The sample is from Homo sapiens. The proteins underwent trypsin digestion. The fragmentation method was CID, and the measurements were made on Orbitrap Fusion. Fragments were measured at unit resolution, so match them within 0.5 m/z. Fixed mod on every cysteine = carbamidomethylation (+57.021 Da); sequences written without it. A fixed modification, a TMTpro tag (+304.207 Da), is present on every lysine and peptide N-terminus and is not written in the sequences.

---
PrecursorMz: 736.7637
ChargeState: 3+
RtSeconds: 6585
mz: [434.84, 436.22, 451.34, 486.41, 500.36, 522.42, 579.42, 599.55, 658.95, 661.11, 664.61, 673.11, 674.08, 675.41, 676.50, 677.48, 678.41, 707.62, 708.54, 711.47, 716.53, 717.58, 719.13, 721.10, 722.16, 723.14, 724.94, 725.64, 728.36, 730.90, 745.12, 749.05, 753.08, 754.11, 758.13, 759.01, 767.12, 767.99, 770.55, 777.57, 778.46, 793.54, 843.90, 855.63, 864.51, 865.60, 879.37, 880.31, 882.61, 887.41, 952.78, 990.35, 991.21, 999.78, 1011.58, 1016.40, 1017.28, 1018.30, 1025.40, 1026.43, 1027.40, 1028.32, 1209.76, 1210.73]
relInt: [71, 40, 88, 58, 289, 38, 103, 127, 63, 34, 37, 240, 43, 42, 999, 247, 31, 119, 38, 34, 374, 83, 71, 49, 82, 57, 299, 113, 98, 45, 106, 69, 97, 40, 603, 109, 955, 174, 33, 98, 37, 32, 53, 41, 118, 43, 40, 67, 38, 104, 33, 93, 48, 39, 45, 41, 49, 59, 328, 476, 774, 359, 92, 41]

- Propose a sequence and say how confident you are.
  MKMPTFSTPGAK, 99%

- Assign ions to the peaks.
  434.84 b2++; 436.22 b1; 451.34 y1; 500.36 b3++; 522.42 y2; 579.42 y3; 599.55 b5++; 673.11 b6++; 676.50 y4; 677.48 y4 M+1; 707.62 b7-H2O++; 716.53 b7++; 758.13 b8-H2O++; 767.12 b8++; 777.57 y5; 778.46 y5 M+1; 864.51 y6; 865.60 y6 M+1; 887.41 y11++; 999.78 b3; 1011.58 y7; 1209.76 y9; 1210.73 y9 M+1

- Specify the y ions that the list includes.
  y1, y2, y3, y4, y5, y6, y7, y9 and y11.

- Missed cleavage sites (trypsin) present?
  Yes, 1; the enzyme did not cut after K2.

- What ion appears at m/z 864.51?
  The ion y6 gives the peak at m/z 864.51; it corresponds to the last 6 residues (STPGAK), charge 1+.

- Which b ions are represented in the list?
  b1, b2, b3, b5, b6, b7 and b8.